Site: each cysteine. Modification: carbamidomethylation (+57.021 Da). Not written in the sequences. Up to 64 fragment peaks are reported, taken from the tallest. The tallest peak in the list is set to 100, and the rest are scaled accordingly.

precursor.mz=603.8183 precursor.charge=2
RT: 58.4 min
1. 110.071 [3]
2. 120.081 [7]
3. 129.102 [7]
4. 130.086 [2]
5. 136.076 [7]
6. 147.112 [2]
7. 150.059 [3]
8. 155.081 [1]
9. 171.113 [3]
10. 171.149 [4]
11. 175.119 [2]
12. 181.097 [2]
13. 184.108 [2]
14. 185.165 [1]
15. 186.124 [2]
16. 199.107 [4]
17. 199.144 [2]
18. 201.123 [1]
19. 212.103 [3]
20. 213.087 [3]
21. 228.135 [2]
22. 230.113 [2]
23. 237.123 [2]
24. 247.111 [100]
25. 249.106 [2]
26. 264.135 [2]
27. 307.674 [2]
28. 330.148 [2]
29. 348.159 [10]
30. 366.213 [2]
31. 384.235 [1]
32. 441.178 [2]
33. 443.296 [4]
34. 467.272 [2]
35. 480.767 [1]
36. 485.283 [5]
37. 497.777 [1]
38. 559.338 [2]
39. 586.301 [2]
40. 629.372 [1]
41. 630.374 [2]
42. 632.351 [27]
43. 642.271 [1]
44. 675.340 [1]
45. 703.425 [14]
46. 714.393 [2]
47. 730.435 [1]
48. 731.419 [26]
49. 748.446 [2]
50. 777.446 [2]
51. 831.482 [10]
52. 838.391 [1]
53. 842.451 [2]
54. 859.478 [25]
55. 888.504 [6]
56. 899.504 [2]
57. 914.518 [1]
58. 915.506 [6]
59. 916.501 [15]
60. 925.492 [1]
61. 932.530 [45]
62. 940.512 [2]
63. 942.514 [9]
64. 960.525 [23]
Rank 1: RNLTFVQTPM (high, 99%)
Mods: none
Mass error: -0.5 ppm
Share of listed intensity explained: 77%
From protein: MBL fold metallo-hydrolase (GQ588_04805, A0A857DI53)
Protein positions: 136-145
Observed mass: 1205.622 Da
Specificity: one end was not made by the enzyme
Fragment matches: 120.081 (imm(F)), 150.059 (y1), 171.113 (TP-28 internal), 181.097 (TP-18 internal), 199.107 (TP internal), 212.103 (QT-18 internal), 228.135 (NL internal), 230.113 (QT internal), 247.111 (y2), 307.674 (b5-18^2+), 330.148 (y3-18), 348.159 (y3), 366.213 (b6^2+), 384.235 (b3), 467.272 (b4-18), 480.767 (b8^2+), 485.283 (b4), 632.351 (b5), 703.425 (a6), 714.393 (b6-17), 731.419 (b6), 831.482 (a7), 842.451 (b7-17), 859.478 (b7), 932.530 (a8), 942.514 (b8-18), 960.525 (b8)

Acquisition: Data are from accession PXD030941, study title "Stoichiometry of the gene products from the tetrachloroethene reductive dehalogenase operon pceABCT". The sample originates from Dehalobacter restrictus. Cleaved with trypsin. Fragmentation: HCD; instrument: Orbitrap Exploris 480.